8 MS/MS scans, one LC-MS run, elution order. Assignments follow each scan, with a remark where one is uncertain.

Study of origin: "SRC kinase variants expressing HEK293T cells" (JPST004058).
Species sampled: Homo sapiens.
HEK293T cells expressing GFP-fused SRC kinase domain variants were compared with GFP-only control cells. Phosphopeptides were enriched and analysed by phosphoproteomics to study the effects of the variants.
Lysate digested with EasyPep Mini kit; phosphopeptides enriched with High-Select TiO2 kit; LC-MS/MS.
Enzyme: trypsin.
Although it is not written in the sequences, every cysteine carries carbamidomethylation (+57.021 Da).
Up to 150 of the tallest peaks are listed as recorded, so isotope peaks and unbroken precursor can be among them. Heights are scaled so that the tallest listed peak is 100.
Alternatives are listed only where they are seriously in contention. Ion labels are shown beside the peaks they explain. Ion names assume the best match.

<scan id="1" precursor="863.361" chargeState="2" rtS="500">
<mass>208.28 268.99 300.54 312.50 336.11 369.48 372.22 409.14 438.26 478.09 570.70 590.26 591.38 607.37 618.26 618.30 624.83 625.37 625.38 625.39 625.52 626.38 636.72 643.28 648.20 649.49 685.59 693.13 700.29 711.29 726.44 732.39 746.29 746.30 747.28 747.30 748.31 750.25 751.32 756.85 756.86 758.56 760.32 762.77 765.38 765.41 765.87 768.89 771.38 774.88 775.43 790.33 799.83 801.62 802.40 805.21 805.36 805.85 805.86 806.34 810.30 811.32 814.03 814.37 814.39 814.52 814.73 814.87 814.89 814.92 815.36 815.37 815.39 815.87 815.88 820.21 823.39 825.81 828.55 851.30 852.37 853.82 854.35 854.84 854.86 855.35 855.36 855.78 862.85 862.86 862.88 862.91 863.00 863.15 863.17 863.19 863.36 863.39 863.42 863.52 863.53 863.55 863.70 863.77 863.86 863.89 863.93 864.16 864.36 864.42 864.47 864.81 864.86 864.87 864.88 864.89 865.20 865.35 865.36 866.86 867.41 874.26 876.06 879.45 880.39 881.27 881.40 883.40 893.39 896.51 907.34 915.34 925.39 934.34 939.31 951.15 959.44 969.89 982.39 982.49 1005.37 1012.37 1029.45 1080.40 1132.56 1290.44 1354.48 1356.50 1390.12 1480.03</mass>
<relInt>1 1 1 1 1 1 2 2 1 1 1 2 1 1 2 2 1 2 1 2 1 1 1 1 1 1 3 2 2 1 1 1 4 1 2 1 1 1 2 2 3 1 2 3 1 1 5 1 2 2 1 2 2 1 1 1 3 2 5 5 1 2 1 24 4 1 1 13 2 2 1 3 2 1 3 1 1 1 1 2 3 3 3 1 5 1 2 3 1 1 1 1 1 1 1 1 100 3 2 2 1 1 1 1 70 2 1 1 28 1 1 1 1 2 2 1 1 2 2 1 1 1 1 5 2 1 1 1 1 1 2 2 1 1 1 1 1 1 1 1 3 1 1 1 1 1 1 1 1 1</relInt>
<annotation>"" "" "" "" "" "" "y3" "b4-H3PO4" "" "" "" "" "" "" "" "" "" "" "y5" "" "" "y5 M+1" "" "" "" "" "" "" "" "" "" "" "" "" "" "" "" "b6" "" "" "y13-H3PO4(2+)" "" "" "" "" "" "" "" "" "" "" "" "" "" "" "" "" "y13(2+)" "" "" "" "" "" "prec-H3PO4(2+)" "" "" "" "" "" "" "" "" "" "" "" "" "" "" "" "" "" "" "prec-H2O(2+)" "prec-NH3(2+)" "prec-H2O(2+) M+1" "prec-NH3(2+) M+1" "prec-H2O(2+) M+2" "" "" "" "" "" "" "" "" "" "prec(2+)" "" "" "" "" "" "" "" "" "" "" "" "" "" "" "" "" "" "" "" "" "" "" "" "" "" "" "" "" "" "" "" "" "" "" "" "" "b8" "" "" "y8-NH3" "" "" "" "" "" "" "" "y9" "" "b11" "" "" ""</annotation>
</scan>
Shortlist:
- DHSS(+79.97)SRPSS(+79.97)PRPQK (40%)
- DHSSS(+79.97)RPSS(+79.97)PRPQK (30%)
- DHS(+79.97)SSRPSS(+79.97)PRPQK (25%)

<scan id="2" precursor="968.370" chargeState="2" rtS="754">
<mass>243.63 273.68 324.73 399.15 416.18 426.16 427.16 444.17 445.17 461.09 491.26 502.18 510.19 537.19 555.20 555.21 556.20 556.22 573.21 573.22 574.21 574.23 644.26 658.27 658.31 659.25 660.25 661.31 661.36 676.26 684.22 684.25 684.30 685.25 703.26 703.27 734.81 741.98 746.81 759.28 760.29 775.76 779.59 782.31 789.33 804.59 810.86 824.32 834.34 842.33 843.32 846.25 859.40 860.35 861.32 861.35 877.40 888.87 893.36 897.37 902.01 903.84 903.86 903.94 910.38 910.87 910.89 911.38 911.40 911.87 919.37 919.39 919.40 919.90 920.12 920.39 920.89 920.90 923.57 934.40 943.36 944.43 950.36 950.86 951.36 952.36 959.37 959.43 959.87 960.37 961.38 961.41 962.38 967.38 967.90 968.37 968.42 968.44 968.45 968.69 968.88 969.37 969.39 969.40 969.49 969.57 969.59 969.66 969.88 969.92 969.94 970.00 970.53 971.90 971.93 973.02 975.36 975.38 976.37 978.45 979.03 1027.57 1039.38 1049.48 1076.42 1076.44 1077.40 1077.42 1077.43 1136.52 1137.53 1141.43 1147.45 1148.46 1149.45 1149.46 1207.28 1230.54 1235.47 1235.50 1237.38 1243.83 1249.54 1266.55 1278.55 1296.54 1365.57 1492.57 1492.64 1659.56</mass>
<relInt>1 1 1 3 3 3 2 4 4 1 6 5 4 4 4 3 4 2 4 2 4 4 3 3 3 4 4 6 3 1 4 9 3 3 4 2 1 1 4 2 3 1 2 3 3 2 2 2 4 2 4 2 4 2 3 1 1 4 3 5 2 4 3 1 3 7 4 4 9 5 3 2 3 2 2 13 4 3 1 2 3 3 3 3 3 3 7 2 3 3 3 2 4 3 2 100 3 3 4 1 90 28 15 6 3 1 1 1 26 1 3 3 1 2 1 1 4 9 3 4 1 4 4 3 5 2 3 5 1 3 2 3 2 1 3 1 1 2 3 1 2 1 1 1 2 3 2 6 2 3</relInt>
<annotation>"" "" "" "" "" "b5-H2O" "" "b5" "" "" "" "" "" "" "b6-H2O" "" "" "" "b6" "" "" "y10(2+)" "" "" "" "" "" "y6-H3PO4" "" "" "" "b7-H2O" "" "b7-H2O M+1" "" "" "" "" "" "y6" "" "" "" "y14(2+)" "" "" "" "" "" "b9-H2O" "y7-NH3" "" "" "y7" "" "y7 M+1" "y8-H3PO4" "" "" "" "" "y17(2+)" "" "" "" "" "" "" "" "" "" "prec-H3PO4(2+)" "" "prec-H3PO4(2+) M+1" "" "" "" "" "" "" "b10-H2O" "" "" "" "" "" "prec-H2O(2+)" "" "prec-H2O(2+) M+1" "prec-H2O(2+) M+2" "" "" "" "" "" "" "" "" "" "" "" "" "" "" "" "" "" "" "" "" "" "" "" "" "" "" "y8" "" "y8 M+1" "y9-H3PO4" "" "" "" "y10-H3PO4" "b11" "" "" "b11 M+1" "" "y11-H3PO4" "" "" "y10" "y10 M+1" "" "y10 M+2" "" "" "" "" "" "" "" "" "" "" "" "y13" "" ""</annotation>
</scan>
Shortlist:
- EGGEAEESATDTTS(+79.97)ETNK (50%)
- EGGEAEESATDTTSET(+79.97)NK (30%)
- EGGEAEESATDTT(+79.97)SETNK (15%)

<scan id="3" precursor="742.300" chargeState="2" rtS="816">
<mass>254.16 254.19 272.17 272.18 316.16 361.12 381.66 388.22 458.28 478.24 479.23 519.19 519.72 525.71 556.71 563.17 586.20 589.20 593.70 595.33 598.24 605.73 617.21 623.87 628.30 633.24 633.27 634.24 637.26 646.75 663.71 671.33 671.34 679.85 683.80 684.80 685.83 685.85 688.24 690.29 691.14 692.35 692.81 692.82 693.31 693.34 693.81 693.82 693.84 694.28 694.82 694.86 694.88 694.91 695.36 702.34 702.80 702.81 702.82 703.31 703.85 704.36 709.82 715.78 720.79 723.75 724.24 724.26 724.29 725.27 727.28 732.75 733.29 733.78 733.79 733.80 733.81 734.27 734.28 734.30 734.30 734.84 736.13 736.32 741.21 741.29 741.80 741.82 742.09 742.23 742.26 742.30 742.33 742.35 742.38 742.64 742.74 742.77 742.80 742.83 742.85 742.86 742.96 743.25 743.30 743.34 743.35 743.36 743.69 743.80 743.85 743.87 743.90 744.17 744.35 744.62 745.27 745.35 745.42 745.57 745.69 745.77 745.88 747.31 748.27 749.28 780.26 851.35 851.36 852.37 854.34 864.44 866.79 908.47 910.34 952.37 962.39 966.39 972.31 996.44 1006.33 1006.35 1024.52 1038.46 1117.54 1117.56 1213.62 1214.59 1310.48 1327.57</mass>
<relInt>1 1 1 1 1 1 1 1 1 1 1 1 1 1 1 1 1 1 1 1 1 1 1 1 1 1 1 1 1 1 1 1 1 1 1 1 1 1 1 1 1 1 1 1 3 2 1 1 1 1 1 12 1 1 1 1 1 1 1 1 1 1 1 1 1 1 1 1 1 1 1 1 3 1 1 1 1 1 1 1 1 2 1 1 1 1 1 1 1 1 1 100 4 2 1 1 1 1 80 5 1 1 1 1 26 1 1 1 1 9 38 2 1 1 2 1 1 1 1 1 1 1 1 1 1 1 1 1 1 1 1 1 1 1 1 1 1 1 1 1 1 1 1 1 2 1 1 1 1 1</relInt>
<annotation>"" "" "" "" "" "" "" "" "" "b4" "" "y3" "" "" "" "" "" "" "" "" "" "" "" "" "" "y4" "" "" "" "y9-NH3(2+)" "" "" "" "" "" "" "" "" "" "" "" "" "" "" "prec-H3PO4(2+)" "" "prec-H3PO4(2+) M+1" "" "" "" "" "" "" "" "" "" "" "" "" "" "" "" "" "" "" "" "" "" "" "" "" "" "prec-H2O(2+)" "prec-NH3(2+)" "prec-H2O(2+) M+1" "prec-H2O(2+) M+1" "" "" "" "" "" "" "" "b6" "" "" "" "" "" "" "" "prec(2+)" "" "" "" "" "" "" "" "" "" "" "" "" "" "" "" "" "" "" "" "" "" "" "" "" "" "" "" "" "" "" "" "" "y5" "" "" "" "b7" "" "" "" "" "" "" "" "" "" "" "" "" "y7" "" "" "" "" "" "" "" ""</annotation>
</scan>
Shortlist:
- SSFREEDNTY(+79.97)R (85%)

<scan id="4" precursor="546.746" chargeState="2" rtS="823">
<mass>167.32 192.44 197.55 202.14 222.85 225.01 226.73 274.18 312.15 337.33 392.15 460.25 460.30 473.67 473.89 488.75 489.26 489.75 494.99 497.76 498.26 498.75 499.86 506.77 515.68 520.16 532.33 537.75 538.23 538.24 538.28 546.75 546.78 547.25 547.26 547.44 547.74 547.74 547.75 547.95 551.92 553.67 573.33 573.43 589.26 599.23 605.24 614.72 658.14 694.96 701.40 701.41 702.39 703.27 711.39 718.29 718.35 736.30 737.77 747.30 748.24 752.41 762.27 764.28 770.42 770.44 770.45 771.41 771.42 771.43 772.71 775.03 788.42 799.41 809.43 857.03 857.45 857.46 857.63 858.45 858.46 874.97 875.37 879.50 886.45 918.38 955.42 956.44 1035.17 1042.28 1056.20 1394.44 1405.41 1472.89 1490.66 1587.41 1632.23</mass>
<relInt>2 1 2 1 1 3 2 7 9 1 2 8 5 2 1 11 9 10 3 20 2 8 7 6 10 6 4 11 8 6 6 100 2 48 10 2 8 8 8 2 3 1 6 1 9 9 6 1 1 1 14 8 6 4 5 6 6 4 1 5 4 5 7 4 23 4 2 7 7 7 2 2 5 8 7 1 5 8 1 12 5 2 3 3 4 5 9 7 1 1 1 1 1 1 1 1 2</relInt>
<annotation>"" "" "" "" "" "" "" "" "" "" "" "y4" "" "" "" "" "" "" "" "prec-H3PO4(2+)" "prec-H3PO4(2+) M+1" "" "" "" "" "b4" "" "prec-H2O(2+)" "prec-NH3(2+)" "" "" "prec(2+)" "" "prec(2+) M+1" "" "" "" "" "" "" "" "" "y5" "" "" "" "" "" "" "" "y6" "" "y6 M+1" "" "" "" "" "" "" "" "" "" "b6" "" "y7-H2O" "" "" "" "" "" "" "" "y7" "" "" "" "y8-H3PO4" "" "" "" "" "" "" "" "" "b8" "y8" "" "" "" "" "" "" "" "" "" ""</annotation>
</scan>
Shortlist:
- HS(+79.97)SQIEGVR (80%)
- HSS(+79.97)QIEGVR (15%)

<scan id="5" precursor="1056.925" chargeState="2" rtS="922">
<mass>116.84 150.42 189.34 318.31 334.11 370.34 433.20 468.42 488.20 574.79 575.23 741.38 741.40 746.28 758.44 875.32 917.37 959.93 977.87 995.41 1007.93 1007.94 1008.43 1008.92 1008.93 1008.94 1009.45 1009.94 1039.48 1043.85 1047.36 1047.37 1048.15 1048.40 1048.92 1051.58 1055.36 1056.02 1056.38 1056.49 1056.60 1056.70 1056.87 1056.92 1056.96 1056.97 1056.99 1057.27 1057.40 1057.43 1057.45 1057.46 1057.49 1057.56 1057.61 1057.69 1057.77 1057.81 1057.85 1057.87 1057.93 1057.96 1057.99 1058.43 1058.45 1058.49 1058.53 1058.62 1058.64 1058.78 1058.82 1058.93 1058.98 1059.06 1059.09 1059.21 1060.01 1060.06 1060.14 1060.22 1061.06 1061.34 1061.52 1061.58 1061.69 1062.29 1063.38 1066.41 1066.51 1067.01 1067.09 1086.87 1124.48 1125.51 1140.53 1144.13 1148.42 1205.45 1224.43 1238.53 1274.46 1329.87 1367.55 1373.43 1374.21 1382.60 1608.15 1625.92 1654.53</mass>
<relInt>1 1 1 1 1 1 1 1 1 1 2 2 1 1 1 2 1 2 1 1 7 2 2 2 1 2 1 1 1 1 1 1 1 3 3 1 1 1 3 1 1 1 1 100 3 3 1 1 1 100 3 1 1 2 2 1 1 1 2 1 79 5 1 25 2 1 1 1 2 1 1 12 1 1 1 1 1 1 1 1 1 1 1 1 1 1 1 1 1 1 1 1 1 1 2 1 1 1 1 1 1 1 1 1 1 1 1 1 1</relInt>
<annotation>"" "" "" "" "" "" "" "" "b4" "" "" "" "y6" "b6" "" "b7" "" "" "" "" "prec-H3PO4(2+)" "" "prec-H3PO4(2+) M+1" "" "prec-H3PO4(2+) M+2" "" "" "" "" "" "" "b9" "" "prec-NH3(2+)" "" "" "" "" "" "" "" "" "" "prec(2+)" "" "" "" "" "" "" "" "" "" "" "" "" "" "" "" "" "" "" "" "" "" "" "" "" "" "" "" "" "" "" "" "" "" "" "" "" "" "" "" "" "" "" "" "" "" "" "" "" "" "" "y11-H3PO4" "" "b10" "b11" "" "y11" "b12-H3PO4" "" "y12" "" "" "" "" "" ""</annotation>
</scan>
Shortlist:
- DDKEEEEDGTGS(+79.97)PQLNNR (90%)

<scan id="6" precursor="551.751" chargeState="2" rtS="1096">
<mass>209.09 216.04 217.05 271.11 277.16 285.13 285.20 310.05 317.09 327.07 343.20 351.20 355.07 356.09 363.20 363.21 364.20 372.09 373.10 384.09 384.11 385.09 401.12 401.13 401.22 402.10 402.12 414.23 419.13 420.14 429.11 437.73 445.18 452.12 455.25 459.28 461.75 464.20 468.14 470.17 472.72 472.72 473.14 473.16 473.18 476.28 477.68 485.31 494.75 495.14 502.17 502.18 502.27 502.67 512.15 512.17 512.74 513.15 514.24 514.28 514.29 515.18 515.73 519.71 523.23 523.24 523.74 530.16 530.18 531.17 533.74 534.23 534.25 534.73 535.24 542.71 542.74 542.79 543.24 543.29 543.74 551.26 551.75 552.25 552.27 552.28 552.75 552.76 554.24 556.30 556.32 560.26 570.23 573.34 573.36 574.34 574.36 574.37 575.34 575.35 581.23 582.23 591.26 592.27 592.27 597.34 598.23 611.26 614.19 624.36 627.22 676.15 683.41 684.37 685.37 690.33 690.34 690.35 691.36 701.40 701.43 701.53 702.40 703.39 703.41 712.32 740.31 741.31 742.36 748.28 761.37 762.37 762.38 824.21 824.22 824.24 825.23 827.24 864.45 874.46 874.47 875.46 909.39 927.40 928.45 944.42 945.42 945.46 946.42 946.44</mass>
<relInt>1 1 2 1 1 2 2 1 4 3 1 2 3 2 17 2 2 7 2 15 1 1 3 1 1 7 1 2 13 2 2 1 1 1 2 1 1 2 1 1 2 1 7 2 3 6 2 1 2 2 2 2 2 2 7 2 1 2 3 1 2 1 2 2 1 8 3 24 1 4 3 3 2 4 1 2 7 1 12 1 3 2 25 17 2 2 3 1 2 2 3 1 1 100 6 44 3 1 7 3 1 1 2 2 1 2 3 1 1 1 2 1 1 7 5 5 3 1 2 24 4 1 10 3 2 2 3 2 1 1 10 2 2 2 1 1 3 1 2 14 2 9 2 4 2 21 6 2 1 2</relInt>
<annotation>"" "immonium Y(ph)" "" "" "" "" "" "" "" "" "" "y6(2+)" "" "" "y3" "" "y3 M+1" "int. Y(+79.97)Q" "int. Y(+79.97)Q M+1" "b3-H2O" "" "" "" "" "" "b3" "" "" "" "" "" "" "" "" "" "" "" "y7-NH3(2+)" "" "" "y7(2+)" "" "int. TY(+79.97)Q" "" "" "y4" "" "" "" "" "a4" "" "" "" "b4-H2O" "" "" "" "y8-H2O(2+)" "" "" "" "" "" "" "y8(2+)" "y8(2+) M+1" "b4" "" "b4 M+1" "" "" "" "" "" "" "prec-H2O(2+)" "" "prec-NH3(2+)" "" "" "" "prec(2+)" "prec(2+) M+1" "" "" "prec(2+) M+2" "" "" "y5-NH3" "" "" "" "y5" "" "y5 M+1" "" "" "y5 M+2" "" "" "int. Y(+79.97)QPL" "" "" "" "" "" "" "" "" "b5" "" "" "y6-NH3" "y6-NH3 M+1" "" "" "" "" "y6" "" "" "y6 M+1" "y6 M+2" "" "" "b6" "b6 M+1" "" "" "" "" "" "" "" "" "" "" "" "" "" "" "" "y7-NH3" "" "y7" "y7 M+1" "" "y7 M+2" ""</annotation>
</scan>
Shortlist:
- GTY(+79.97)QPLSTR (99%)

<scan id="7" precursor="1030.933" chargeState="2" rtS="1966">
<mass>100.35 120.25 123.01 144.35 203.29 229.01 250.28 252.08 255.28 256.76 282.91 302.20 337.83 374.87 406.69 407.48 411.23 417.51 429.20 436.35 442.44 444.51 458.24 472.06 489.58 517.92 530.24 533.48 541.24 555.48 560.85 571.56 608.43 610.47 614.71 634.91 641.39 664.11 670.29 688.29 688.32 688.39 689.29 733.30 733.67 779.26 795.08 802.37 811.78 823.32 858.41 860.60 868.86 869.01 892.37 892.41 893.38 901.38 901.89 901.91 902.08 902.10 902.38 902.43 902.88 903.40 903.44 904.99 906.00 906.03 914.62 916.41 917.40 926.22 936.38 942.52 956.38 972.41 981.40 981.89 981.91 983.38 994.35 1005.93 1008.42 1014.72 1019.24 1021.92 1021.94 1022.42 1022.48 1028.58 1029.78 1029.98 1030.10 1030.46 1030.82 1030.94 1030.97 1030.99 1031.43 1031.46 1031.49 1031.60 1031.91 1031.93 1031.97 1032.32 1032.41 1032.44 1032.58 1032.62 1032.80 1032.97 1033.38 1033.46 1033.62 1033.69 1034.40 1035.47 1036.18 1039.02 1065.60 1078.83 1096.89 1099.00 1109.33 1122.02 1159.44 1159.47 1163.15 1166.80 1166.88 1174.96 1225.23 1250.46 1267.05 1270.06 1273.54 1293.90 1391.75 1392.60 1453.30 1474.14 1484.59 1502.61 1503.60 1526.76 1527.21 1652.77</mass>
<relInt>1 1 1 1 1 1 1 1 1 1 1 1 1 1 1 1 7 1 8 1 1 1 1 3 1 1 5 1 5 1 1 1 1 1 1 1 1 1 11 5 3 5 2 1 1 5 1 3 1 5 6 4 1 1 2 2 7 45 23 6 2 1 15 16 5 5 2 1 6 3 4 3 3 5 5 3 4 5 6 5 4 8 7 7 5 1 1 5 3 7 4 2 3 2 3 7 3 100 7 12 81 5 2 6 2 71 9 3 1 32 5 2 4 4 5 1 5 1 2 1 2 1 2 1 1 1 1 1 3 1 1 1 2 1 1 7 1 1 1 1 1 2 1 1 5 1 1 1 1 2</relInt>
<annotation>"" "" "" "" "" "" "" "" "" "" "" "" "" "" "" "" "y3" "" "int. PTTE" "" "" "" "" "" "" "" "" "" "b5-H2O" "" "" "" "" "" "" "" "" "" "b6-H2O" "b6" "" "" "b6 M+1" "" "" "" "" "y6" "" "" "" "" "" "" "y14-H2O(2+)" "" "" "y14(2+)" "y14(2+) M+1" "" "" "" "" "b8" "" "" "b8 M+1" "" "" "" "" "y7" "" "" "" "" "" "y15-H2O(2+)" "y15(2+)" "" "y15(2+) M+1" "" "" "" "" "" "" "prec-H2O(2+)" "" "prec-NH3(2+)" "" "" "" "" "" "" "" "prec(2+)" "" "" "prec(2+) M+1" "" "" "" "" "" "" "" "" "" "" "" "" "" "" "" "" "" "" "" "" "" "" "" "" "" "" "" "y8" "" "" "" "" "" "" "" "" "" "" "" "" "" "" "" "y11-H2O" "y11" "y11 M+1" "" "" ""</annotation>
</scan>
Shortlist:
- VCPTTETIY(+79.97)NDEFYTK (99%)

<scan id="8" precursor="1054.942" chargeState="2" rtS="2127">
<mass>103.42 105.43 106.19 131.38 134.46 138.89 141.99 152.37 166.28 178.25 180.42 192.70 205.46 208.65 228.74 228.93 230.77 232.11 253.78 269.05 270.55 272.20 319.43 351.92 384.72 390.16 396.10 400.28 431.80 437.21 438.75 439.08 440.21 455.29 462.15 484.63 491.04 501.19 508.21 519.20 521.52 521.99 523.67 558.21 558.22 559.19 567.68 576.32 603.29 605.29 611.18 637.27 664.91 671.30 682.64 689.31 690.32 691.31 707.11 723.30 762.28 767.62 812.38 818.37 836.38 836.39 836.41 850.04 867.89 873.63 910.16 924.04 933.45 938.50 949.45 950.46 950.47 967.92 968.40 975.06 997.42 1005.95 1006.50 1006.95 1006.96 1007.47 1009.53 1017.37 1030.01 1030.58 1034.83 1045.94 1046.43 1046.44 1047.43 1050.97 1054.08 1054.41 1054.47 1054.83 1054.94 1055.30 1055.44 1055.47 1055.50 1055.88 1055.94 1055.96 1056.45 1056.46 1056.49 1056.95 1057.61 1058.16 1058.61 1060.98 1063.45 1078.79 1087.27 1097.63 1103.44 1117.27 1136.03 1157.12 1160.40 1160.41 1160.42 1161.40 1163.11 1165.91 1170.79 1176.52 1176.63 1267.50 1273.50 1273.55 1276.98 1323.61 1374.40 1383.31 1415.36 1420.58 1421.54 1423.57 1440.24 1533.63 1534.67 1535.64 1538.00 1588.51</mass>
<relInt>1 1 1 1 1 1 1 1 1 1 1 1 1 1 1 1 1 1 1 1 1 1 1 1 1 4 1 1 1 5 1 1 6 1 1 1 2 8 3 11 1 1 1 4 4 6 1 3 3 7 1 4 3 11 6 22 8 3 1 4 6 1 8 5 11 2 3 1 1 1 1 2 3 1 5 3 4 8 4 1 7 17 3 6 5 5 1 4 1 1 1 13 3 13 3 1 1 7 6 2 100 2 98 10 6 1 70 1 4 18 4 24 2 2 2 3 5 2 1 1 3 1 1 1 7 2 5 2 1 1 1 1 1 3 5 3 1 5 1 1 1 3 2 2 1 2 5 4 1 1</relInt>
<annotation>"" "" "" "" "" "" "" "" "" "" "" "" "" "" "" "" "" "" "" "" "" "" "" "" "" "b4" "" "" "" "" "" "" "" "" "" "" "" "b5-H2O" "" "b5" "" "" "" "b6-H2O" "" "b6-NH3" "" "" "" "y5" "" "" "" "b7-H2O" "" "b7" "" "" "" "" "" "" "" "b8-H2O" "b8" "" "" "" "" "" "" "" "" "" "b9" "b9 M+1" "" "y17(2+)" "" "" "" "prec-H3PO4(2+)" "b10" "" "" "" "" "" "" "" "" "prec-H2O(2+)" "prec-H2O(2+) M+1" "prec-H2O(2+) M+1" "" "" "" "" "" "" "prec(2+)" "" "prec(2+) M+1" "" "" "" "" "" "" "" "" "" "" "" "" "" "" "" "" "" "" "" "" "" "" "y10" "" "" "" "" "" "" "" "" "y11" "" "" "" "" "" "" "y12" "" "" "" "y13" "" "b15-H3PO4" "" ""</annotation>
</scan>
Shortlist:
- SSQSEGIFLGSES(+79.97)DEDSVR (50%)
- SSQSEGIFLGS(+79.97)ESDEDSVR (50%)